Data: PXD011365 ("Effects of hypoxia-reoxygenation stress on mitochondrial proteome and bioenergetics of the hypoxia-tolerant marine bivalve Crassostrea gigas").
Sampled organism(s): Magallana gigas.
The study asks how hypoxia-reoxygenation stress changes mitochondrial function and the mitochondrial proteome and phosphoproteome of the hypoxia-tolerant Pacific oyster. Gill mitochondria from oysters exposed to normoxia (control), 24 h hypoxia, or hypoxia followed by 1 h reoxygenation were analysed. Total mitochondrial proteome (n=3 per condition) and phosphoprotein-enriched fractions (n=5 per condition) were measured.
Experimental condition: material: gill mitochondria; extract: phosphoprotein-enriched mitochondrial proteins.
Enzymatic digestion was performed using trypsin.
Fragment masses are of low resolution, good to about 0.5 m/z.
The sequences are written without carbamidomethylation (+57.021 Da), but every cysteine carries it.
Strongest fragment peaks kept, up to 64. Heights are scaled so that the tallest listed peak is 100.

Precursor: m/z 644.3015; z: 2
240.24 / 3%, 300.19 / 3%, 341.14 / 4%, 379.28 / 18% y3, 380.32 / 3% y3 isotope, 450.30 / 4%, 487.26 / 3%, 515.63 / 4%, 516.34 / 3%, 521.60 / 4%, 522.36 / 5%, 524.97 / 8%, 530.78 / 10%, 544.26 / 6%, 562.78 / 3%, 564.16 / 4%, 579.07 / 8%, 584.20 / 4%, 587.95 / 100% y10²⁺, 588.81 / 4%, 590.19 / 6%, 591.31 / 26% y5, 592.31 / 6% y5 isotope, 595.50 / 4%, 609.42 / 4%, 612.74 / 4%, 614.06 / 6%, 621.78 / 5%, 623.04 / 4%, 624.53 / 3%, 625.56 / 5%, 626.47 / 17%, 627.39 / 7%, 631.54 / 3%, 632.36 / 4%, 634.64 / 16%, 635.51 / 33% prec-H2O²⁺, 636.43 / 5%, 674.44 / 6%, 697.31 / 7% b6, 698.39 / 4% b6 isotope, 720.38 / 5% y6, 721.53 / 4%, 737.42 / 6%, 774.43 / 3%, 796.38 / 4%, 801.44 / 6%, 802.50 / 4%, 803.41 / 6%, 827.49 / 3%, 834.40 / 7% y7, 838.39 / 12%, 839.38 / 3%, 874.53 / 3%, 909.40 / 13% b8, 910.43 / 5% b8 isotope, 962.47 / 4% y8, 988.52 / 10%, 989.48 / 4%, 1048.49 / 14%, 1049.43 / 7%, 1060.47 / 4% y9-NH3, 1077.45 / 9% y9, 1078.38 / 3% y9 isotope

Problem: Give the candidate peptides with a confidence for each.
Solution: IPDQNEPDGFR
Conf.: 99%
Lower-ranked matches: n/a

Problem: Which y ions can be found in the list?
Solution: y3, y5, y6, y7, y8, y9 and y10.

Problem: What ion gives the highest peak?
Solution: The ion observed at m/z 587.95 is y10²⁺. It represents the last 10 residues (PDQNEPDGFR), charge 2+.